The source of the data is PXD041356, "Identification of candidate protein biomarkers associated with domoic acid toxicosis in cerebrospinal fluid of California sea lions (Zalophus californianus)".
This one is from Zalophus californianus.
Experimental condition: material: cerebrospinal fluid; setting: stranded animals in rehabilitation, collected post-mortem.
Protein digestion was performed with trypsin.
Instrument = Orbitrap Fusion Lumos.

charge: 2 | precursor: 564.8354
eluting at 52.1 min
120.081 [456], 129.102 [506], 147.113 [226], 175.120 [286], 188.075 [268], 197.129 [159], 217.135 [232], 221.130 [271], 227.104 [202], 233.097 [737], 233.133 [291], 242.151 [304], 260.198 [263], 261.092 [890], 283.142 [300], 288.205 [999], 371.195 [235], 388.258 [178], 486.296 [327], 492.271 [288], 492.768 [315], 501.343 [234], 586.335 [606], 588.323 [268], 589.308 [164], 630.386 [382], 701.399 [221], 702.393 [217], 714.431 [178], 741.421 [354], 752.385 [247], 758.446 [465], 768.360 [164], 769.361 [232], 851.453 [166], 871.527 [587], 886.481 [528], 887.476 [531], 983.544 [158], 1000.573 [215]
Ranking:
  KLQEEIQLK (98%)
Mods: none; Calculated mass: 1127.6550 Da; Intensity explained: 20%; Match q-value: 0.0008; Measured neutral mass: 1127.656 Da; Residues whose order the peaks leave open: L2-E4
Peak identities: 129.102 [y1-18] | 147.113 [y1] | 260.198 [y2] | 371.195 [internal LQE] | 388.258 [y3] | 501.343 [y4] | 630.386 [y5] | 741.421 [b6] | 983.544 [y8-17] | 1000.573 [y8]